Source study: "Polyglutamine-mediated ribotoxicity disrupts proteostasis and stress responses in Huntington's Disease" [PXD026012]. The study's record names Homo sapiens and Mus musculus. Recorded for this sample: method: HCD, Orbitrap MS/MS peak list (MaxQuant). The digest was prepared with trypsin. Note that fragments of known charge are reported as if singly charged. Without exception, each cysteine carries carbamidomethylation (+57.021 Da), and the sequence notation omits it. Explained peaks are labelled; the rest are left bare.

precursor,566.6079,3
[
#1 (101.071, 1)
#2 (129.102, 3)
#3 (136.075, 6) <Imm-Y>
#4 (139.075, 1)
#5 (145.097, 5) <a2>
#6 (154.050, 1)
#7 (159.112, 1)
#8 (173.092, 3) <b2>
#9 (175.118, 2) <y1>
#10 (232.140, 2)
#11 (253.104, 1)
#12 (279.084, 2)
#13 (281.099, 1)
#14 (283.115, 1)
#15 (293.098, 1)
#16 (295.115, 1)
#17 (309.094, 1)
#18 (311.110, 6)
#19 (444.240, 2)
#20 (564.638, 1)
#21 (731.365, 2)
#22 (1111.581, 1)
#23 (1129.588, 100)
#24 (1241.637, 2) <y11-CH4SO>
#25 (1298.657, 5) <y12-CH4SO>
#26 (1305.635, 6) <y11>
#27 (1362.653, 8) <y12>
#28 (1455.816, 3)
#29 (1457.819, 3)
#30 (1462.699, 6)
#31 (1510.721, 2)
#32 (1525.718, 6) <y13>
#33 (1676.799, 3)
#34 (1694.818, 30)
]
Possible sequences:
- TAYGPNGM[Oxidation]NKM[Oxidation]VINR: good, 90%
PTMs: oxidation on M8 and oxidation on M11
Monoisotopic mass: 1696.8025 Da
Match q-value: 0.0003
Order not shown by the fragments: T1-A2, P5-N14